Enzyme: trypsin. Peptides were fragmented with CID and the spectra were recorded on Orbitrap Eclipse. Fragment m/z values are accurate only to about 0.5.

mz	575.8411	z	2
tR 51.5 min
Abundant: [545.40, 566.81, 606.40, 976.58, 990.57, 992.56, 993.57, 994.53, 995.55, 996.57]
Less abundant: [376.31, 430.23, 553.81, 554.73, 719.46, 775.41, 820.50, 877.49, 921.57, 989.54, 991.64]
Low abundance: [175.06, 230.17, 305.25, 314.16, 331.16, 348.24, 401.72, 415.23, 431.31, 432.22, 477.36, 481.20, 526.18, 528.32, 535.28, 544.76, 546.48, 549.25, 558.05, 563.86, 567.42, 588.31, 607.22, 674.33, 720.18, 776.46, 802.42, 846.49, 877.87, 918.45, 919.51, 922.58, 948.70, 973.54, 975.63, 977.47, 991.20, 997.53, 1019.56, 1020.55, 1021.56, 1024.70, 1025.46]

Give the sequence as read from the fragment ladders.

Precursor: m/z 575.8411; charge: 2+; neutral mass: 1149.668 Da.

y series, read from the C-terminus, beginning at water plus a proton (19.018):
y1 175.06: +156.04 = R
y? 331.16: +156.10 = maybe R, or G + V; order not shown
y? 432.22: +101.06 = T
y? 545.40: +113.18 = L/I
y? 674.33: +128.93 = E
y? 775.41: +101.08 = T
Intact peptide (MH+) less the final y ion: 375.26 = A with the terminal +304.21

For the b series, read from the N-terminus and start from a proton (1.007):
b1 376.31: +375.30 = A with the terminal +304.21
b2 477.36: +101.05 = T
b3 606.40: +129.04 = E
b4 719.46: +113.06 = L/I
b5 820.50: +101.04 = T
b6 877.49: +56.99 = G
b7 976.58: +99.09 = V
The last b ion falls 156.08 short of MH+ minus water, which corresponds to R

The peptide in the match is [TMTpro]-ATELTGVR, at 1149.668 Da by calculation. The mass differences alone cannot distinguish L from I.

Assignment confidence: very high
Interpreted peaks:
  175.06 y1
  314.16 y3-NH3
  331.16 y3
  348.24 a1
  376.31 b1
  415.23 y4-NH3
  432.22 y4
  477.36 b2
  528.32 y5-NH3
  545.40 y5
  546.48 y5 M+1
  566.81 parent-H2O++
  588.31 b3-H2O
  606.40 b3
  607.22 b3 M+1
  674.33 y6
  719.46 b4
  775.41 y7
  776.46 y7 M+1
  802.42 b5-H2O
  820.50 b5
  877.49 b6
  976.58 b7
  977.47 b7 M+1